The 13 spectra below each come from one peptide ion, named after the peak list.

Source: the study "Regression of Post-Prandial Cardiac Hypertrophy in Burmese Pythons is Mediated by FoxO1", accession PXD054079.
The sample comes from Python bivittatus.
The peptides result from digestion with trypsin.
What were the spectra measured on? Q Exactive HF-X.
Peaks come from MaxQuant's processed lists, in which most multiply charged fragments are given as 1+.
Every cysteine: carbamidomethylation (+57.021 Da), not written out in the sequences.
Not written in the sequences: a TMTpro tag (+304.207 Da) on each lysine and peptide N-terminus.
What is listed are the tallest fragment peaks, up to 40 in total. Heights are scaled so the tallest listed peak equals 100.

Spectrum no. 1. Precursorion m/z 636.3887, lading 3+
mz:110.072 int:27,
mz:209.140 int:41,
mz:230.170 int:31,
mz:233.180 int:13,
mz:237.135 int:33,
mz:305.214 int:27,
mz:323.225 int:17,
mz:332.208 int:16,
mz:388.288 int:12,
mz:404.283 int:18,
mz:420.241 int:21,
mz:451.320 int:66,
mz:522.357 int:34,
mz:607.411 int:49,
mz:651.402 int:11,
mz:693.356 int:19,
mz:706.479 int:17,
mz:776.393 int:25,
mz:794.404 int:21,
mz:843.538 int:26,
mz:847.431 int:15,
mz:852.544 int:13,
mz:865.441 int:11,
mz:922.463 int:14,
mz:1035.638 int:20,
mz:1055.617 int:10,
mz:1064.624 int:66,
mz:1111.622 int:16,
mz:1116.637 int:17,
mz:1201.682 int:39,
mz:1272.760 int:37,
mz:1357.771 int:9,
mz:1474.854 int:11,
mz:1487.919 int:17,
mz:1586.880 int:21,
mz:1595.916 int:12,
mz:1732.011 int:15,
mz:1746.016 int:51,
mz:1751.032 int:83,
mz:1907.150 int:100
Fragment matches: Imm-H at 110.07 | whole tag at 305.21 | b1+ at 420.24 | y1+ at 451.32 | y3+ at 607.41 | y4+ at 706.48 | y5+ at 843.54 | b2+ at 852.54 | y7+ at 1055.62 | b4+ at 1064.62 | b5+ at 1201.68 | b7+ at 1357.77 | y8+ at 1487.92 | prec+ at 1907.15
Top candidate: DKPDHVGVK
Estimated confidence: very high, 99%
Precursor error: -0.8 ppm
Explained intensity: 44%
Bond coverage: 7 of 8
Precursor neutral mass: 1906.144 Da

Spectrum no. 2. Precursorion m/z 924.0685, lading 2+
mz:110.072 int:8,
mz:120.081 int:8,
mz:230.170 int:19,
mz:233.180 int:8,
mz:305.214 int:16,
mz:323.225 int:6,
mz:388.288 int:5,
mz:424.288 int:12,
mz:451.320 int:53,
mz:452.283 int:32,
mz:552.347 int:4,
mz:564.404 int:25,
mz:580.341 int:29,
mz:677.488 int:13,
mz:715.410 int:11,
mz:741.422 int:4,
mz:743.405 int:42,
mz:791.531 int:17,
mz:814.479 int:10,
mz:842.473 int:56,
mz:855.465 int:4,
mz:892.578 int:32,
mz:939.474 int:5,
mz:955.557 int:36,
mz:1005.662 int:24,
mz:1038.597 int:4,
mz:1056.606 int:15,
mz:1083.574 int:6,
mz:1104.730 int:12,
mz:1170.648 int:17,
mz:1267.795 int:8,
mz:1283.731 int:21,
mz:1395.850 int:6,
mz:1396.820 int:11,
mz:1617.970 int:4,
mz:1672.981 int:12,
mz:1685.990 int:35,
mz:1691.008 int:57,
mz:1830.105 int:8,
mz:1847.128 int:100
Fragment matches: Imm-F at 120.08 | whole tag at 305.21 | a1+ at 424.29 | y1+ at 451.32 | b1+ at 452.28 | a2+ at 552.35 | y2+ at 564.40 | b2+ at 580.34 | y3+ at 677.49 | a3+ at 715.41 | b3+ at 743.41 | y4+ at 791.53 | a4+ at 814.48 | b4+ at 842.47 | y5+ at 892.58 | b5+ at 955.56 | y6+ at 1005.66 | b6-H2O+ at 1038.60 | b6+ at 1056.61 | y7+ at 1104.73 | b7+ at 1170.65 | y8+ at 1267.80 | b8+ at 1283.73 | y9+ at 1395.85 | b9+ at 1396.82 | prec+ at 1847.13
Top candidate: FQYVITNLLK
Estimated confidence: very high, 99%
Precursor error: +0.6 ppm
Explained intensity: 77%
Bond coverage: 9 of 9
Precursor neutral mass: 1846.122 Da

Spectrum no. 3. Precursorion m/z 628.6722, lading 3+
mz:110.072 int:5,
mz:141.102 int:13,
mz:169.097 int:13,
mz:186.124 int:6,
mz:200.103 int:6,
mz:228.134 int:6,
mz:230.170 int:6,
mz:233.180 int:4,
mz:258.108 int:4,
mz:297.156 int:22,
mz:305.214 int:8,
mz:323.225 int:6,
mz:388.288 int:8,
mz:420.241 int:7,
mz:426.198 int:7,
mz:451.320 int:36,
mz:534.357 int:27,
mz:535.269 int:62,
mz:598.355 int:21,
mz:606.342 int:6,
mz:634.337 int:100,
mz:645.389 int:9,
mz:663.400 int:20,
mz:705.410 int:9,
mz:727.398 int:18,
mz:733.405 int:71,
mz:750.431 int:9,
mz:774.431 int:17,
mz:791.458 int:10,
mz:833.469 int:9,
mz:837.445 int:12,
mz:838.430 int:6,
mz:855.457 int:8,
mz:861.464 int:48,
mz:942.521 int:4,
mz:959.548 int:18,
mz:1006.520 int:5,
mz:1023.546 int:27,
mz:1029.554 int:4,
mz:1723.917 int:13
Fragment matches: internal-PA-CO at 141.10 | internal-PA at 169.10 | internal-AQ at 200.10 | internal-VQ at 228.13 | internal-QE at 258.11 | internal-QPA at 297.16 | whole tag at 305.21 | b1+ at 420.24 | internal-PAQE at 426.20 | y1+ at 451.32 | y2-CH4SO+ at 534.36 | b2+ at 535.27 | y2+ at 598.36 | a3+ at 606.34 | b3+ at 634.34 | y3-CH4SO+ at 663.40 | a4+ at 705.41 | y3+ at 727.40 | b4+ at 733.41 | y4-CH4SO+ at 791.46 | a5+ at 833.47 | y4-H2O+ at 837.45 | y4-NH3+ at 838.43 | y4+ at 855.46 | b5+ at 861.46 | y6-CH4SO+ at 959.55 | y6-NH3+ at 1006.52 | y6+ at 1023.55 | b7+ at 1029.55
Top candidate: DDVVQPAQEM(ox)K
Estimated confidence: very high, 99%
Precursor error: -0.4 ppm
Explained intensity: 88%
Bond coverage: 9 of 10
Precursor neutral mass: 1882.995 Da

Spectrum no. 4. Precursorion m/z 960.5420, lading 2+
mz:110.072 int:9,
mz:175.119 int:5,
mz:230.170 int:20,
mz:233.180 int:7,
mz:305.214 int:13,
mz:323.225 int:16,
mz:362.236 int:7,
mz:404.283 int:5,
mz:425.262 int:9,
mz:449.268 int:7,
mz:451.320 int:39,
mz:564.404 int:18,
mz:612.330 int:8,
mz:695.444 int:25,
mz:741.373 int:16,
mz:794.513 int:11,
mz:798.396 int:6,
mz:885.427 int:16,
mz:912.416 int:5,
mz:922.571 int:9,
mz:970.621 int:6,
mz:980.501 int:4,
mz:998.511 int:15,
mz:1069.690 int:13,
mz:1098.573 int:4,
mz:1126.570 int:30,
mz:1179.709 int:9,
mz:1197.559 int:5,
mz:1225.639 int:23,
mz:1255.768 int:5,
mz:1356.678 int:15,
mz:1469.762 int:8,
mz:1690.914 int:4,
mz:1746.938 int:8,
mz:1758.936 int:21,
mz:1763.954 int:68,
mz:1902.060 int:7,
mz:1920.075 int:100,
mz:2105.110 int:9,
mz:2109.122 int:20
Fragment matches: whole tag at 305.21 | b1+ at 362.24 | b2+ at 449.27 | y1+ at 451.32 | y2+ at 564.40 | b3+ at 612.33 | y3+ at 695.44 | b4+ at 741.37 | y4+ at 794.51 | b5+ at 798.40 | b6+ at 885.43 | y5+ at 922.57 | b7-H2O+ at 980.50 | b7+ at 998.51 | a8+ at 1098.57 | b8+ at 1126.57 | y8+ at 1179.71 | b9+ at 1225.64 | b10+ at 1356.68 | b11+ at 1469.76 | prec+ at 1920.08
Top candidate: GSYEGSLQVMLK
Estimated confidence: very high, 99%
Precursor error: +0.6 ppm
Explained intensity: 61%
Bond coverage: 11 of 11
Precursor neutral mass: 1919.069 Da

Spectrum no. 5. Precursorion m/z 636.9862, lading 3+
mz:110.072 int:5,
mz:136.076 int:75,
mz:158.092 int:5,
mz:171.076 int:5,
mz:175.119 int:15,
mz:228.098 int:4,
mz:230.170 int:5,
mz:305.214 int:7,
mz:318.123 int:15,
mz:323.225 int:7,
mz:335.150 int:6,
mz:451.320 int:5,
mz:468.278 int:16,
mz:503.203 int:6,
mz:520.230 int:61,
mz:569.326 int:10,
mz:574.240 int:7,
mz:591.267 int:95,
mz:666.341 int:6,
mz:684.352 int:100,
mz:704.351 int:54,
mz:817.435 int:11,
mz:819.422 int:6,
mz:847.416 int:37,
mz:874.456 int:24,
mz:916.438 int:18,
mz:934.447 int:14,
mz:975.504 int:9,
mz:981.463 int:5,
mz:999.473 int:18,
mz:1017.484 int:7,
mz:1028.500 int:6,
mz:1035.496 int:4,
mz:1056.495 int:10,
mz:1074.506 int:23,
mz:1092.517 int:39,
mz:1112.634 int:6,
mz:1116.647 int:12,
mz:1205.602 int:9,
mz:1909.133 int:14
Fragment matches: Imm-Y at 136.08 | y1-NH3+ at 158.09 | y1+ at 175.12 | whole tag at 305.21 | y2-NH3+ at 318.12 | y2+ at 335.15 | b1+ at 468.28 | y4-NH3+ at 503.20 | y4+ at 520.23 | b2+ at 569.33 | y5-NH3+ at 574.24 | y5+ at 591.27 | b3-H2O+ at 666.34 | b3+ at 684.35 | y6+ at 704.35 | y7+ at 817.44 | a4+ at 819.42 | b4+ at 847.42 | y8+ at 874.46 | b5-H2O+ at 916.44 | b5+ at 934.45 | y9+ at 975.50 | b6-H2O+ at 1017.48 | b6+ at 1035.50 | b7-H2O+ at 1074.51 | b7+ at 1092.52 | b8+ at 1205.60
Top candidate: YTDYSTGLIAGQCR
Estimated confidence: very high, 99%
Precursor error: -0.2 ppm
Explained intensity: 87%
Bond coverage: 12 of 13
Precursor neutral mass: 1907.937 Da

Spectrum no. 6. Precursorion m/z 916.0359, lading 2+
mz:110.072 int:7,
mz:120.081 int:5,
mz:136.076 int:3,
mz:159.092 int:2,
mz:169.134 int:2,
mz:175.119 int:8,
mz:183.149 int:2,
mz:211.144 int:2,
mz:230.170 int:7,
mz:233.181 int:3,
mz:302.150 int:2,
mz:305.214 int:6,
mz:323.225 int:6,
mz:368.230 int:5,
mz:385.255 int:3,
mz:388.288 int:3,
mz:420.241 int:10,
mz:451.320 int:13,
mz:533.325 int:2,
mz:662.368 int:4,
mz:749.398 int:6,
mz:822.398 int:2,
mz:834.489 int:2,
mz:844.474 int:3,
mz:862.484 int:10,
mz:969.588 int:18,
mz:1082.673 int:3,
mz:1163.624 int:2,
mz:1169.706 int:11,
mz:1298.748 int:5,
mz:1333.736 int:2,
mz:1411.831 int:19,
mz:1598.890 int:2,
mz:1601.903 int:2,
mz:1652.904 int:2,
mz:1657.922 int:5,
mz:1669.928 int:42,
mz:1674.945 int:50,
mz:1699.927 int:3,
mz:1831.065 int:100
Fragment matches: Imm-F at 120.08 | y1+ at 175.12 | internal-PFG at 302.15 | whole tag at 305.21 | y3-NH3+ at 368.23 | y3+ at 385.26 | b1+ at 420.24 | b2+ at 533.33 | b3+ at 662.37 | b4+ at 749.40 | a5+ at 834.49 | b5-H2O+ at 844.47 | b5+ at 862.48 | y9+ at 969.59 | y10+ at 1082.67 | b8+ at 1163.62 | y11+ at 1169.71 | y12+ at 1298.75 | b10+ at 1333.74 | y13+ at 1411.83 | prec+ at 1831.07
Top candidate: DLESLPFGVALPIR
Estimated confidence: very high, 99%
Precursor error: -0.2 ppm
Explained intensity: 59%
Bond coverage: 9 of 13
Precursor neutral mass: 1830.057 Da

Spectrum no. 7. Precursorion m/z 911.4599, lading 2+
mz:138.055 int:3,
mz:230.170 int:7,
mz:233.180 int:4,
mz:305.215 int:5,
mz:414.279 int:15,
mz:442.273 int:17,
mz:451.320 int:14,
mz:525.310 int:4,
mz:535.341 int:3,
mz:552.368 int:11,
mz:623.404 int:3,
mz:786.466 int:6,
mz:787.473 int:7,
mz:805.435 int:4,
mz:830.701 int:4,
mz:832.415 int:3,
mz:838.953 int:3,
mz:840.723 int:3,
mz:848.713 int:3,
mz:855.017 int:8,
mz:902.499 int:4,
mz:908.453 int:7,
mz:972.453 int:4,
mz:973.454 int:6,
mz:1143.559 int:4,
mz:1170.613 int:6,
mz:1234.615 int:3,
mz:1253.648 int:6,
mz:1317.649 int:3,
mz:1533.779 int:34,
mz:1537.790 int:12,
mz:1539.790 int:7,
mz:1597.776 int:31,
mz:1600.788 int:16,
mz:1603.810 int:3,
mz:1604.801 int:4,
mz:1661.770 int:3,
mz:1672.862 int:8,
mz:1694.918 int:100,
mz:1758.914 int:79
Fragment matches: whole tag at 305.22 | a1+ at 414.28 | b1+ at 442.27 | y1+ at 451.32 | b2-CH4SO+ at 525.31 | y2-NH3+ at 535.34 | y2+ at 552.37 | y3+ at 623.40 | y4+ at 786.47 | b6-CH4SO+ at 972.45
Top candidate: HM(ox)GM(ox)QDYATK
Estimated confidence: high, 90%
Precursor error: +0.3 ppm
Explained intensity: 18%
Bond coverage: 5 of 9
Precursor neutral mass: 1820.905 Da

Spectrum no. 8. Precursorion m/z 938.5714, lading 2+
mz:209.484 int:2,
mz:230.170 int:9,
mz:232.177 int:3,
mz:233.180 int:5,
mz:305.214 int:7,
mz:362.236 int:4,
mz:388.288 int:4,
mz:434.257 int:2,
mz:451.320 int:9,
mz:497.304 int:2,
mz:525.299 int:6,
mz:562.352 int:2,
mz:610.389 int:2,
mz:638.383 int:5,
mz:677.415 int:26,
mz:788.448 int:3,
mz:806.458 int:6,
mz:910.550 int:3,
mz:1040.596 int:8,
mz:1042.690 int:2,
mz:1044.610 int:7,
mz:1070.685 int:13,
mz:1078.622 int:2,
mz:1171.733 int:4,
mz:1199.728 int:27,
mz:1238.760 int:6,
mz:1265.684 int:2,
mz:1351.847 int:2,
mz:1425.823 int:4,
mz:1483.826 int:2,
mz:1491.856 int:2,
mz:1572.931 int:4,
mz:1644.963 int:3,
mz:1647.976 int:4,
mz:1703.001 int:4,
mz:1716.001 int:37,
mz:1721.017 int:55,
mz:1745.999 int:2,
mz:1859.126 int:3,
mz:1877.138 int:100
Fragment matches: whole tag at 305.21 | b1+ at 362.24 | y1+ at 451.32 | a2+ at 497.30 | b2+ at 525.30 | y2-H2O+ at 562.35 | a3+ at 610.39 | b3+ at 638.38 | y3+ at 677.42 | y4-H2O+ at 788.45 | y4+ at 806.46 | a4+ at 1042.69 | b4+ at 1070.69 | a5+ at 1171.73 | b5+ at 1199.73 | y5+ at 1238.76 | y6+ at 1351.85 | b7+ at 1425.82
Top candidate: GYLKEPEK
Estimated confidence: very high, 99%
Precursor error: -0.3 ppm
Explained intensity: 33%
Bond coverage: 6 of 7
Precursor neutral mass: 1875.128 Da

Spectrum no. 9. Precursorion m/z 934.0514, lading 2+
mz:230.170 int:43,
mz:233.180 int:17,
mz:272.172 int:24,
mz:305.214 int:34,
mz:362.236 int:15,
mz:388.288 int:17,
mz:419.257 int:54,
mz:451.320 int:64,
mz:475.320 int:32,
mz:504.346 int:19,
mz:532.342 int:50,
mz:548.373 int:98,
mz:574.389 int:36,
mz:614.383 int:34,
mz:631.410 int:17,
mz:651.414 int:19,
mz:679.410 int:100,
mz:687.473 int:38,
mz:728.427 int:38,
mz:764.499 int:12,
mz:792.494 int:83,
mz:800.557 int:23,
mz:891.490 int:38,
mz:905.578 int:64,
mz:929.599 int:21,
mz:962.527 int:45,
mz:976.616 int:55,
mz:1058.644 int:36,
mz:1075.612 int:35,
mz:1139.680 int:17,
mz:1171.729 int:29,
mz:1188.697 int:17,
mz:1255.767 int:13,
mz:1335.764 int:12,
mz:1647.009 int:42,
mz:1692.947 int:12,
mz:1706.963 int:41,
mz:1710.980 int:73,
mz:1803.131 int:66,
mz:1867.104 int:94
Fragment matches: whole tag at 305.21 | b1+ at 419.26 | y1+ at 451.32 | a2+ at 504.35 | b2+ at 532.34 | y2+ at 614.38 | a3+ at 651.41 | b3+ at 679.41 | y3+ at 728.43 | a4+ at 764.50 | b4+ at 792.49 | y4+ at 891.49 | b5+ at 905.58 | y5+ at 962.53 | b6+ at 976.62 | y6+ at 1075.61 | b7+ at 1139.68 | y7+ at 1188.70 | y8+ at 1335.76 | prec+ at 1867.10
Top candidate: NLFILAYNYK
Estimated confidence: very high, 99%
Precursor error: -1.0 ppm
Explained intensity: 56%
Bond coverage: 9 of 9
Precursor neutral mass: 1866.088 Da

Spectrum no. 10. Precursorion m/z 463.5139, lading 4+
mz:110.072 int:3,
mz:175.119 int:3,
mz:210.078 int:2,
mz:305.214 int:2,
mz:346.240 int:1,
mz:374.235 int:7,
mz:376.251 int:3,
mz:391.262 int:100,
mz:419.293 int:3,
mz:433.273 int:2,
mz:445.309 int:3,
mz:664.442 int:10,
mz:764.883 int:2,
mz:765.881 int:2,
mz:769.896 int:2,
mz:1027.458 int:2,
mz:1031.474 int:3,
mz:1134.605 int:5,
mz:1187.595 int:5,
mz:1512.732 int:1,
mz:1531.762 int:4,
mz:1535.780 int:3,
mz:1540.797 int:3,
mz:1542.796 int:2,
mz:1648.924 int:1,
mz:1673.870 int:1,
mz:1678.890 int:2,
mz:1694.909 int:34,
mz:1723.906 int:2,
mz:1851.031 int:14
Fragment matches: y1+ at 175.12 | whole tag at 305.21 | b1+ at 433.27 | y3+ at 664.44 | y7+ at 1134.61 | b7+ at 1187.60 | prec+ at 1851.03
Top candidate: QQRPEEDGKR
Estimated confidence: high, 90%
Precursor error: +0.5 ppm
Explained intensity: 18%
Bond coverage: 4 of 9
Precursor neutral mass: 1850.026 Da

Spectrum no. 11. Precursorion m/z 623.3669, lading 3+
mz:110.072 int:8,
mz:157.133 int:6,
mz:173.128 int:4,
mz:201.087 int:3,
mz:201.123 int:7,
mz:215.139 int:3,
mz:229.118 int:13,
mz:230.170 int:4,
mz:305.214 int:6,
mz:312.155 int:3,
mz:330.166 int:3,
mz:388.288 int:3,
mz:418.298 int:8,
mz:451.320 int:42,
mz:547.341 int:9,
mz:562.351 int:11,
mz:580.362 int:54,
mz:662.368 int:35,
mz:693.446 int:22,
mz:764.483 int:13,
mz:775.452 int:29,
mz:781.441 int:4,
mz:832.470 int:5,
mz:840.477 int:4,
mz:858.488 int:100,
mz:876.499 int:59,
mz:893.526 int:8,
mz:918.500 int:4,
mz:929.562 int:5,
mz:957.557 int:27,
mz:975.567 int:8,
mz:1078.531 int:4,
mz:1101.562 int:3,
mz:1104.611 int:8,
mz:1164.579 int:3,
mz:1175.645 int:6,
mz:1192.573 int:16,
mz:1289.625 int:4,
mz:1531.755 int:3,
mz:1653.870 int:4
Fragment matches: internal-TV-CO at 173.13 | internal-EA at 201.09 | internal-TV at 201.12 | internal-LT at 215.14 | internal-DL at 229.12 | whole tag at 305.21 | internal-DLT-H2O at 312.16 | internal-DLT at 330.17 | b1+ at 418.30 | y1+ at 451.32 | b2+ at 547.34 | y2-H2O+ at 562.35 | y2+ at 580.36 | b3+ at 662.37 | y3+ at 693.45 | y4+ at 764.48 | b4+ at 775.45 | b5-H2O+ at 858.49 | b5+ at 876.50 | y5+ at 893.53 | b6-H2O+ at 957.56 | b6+ at 975.57 | b7+ at 1104.61 | b8+ at 1175.65
Top candidate: LEDLTVEALEK
Estimated confidence: very high, 99%
Precursor error: -0.6 ppm
Explained intensity: 86%
Bond coverage: 10 of 10
Precursor neutral mass: 1867.079 Da

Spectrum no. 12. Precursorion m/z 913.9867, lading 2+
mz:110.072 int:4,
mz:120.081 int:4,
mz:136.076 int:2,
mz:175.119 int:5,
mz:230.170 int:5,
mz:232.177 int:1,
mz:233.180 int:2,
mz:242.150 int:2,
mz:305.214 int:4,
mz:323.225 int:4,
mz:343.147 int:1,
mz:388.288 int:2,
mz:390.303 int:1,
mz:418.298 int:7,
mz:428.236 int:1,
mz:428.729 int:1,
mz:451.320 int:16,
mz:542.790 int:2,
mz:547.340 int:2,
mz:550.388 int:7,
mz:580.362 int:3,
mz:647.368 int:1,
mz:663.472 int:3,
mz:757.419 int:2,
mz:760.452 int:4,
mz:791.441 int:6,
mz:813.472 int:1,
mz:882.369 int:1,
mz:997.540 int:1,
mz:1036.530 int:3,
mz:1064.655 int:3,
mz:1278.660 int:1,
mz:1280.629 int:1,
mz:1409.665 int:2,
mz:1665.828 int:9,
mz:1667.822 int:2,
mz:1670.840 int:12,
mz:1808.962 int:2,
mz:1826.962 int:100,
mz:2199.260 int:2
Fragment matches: Imm-F at 120.08 | y1+ at 175.12 | whole tag at 305.21 | a1+ at 390.30 | b1+ at 418.30 | b2+ at 547.34 | y6+ at 791.44 | b6+ at 1036.53 | b8+ at 1278.66 | y10+ at 1280.63 | y11+ at 1409.67 | prec+ at 1826.96
Top candidate: LECLTDEINFLR
Estimated confidence: high, 90%
Precursor error: +1.1 ppm
Explained intensity: 58%
Bond coverage: 5 of 11
Precursor neutral mass: 1825.959 Da

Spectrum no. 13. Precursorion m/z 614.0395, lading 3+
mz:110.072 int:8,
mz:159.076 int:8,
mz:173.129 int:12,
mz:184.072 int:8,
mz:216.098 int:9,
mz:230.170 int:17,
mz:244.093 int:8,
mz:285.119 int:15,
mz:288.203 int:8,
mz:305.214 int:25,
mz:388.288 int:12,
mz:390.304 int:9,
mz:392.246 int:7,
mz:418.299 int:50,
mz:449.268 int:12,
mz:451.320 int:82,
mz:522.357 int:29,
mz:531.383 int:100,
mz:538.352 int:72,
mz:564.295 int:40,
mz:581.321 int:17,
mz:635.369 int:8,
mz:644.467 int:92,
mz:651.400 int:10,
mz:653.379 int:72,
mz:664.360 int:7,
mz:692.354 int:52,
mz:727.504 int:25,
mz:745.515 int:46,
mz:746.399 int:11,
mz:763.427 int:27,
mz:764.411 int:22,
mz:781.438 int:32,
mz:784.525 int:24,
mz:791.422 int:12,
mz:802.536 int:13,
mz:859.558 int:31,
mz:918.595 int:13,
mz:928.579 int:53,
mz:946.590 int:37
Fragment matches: internal-TG at 159.08 | internal-TGG at 216.10 | internal-QD at 244.09 | whole tag at 305.21 | a1+ at 390.30 | b1+ at 418.30 | y1+ at 451.32 | b2+ at 531.38 | y2+ at 538.35 | y3-H2O+ at 635.37 | b3+ at 644.47 | y3+ at 653.38 | b4-H2O+ at 727.50 | b4+ at 745.52 | y4-H2O+ at 763.43 | y4-NH3+ at 764.41 | y4+ at 781.44 | b5-H2O+ at 784.53 | b5+ at 802.54 | b6+ at 859.56 | a7+ at 918.60 | b7-H2O+ at 928.58 | b7+ at 946.59
Top candidate: LIITGGSLQDSK
Estimated confidence: very high, 99%
Precursor error: +0.2 ppm
Explained intensity: 75%
Bond coverage: 11 of 11
Precursor neutral mass: 1839.097 Da